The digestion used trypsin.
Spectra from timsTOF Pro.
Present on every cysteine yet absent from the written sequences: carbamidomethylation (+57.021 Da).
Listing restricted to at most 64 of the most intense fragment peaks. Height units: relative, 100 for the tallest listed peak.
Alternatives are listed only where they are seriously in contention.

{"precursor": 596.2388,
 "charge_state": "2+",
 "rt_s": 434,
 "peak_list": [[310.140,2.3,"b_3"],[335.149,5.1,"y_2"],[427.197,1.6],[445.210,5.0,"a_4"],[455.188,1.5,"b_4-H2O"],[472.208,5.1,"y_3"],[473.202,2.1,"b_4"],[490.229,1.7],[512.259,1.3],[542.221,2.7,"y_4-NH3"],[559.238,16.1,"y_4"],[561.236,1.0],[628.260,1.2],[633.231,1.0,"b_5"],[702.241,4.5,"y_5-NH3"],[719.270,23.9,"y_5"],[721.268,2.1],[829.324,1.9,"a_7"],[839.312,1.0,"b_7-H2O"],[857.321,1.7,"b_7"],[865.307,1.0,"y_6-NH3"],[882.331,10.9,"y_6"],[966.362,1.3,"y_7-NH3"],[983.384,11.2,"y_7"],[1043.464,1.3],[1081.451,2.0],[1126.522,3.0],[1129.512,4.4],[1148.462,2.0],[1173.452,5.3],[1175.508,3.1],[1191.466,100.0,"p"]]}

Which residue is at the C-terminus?
Arginine, R.

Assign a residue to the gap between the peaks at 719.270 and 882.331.
The step is 163.061; tyrosine (Y) has residue mass 163.063 and matches it.

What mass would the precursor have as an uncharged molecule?
1190.463 Da, the result of (m/z minus 1.00728) times 2.

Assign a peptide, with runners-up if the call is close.
[-17.0265]-QPTYCSHCR (prob. 0.99)

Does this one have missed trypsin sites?
Missed cleavages: none.

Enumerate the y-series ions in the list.
y2, y3, y4, y5, y6 and y7.